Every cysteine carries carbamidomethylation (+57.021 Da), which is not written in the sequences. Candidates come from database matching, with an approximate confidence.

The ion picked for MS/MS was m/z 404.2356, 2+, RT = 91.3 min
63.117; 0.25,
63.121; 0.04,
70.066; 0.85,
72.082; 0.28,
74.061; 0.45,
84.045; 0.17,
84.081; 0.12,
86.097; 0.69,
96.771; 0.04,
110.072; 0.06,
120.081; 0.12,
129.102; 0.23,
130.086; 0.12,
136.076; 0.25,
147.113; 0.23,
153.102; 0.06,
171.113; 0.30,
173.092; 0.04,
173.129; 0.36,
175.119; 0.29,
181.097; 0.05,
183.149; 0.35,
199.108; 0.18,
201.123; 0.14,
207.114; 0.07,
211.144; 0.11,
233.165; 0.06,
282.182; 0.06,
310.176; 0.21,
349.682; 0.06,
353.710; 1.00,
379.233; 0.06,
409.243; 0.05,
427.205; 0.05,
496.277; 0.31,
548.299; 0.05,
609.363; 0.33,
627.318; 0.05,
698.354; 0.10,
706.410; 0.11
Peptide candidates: {"TPLSVYK": "99%"}
PTMs: none
Calculated mass: 806.4538 Da
Explained intensity: 81%
Cleavages seen: 6 of 6
Precursor neutral mass: 806.457 Da
Stretches of unproven order: none
Matched peaks: 70.066 imm P, 72.082 imm V, 74.061 a1, 84.081 imm K-NH3, 86.097 imm L/I, 129.102 y1-H2O, 130.086 y1-NH3, 136.076 imm Y, 147.113 y1, 171.113 a2, 173.129 internal LS-CO, 181.097 b2-H2O, 183.149 internal PL-CO, 199.108 b2, 201.123 internal LS, 211.144 internal PL, 310.176 y2, 353.710 y6++, 409.243 y3, 496.277 y4, 609.363 y5, 706.410 y6

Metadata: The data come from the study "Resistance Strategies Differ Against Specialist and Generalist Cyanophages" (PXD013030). Conditions of this sample: organism: Synechococcus; treatment: cyanophage infection. Protein cleavage by trypsin. MS/MS on Q Exactive, fragmentation by HCD.